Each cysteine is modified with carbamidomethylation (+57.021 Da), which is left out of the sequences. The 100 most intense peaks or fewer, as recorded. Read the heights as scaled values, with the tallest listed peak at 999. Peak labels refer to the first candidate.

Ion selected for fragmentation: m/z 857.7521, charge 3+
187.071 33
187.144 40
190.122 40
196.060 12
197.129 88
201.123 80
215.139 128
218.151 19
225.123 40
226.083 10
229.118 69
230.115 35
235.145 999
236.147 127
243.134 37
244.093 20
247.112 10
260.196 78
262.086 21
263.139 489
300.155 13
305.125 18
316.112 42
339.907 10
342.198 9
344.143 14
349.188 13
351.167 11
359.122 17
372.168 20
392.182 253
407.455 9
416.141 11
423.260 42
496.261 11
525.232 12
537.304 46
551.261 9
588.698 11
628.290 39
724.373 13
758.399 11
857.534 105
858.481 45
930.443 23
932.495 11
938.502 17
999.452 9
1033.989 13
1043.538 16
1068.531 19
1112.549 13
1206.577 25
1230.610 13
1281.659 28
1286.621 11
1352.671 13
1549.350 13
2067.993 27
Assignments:
- 201.123: VE-CO internal
- 215.139: EI-CO internal
- 225.123: EI-H2O internal
- 226.083: NE-H2O internal
- 229.118: VE internal
- 235.145: a2
- 236.147: a2 isotope
- 243.134: EI internal
- 244.093: NE internal
- 260.196: y2
- 263.139: b2
- 300.155: EIG internal
- 359.122: NED internal
- 392.182: b3
- 416.141: GNED internal
- 423.260: y3
- 537.304: y4
- 1033.989: y18++
- 1068.531: y9
- 1281.659: y11
- 1352.671: y12
ID: YVEIGNEDWLAGRPTGFENYIK (prob. 0.90)
Molecular formula: C118H171N29O36
Mass error: -3.8 ppm
Explained intensity: 74%
Backbone bonds with an ion: 9 of 21
Protein: non-reducing end alpha-L-arabinofuranosidase (SMACR_03542, A0A8S9A4T6)
Protein's organism: Sordaria macrospora
Neutral mass: 2570.234 Da
Stretches of unproven order: Y1-V2, G5-L10, G12-R13, P14-E18, I21-K22

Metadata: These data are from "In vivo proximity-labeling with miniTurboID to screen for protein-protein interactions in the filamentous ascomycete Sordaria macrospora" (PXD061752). Organism of origin: Sordaria macrospora. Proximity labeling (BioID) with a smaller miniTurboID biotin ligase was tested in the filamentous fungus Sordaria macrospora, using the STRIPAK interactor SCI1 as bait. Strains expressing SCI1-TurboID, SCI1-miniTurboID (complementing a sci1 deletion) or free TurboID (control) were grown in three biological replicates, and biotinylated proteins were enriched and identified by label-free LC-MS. Sample conditions: material: mycelium, biotin affinity-enriched proteins; medium: Biomalt maize medium. Protease for the digest: trypsin. Acquisition was done on Q Exactive HF. Processing: isotope clusters collapsed and converted to charge 1; other peaks left as measured.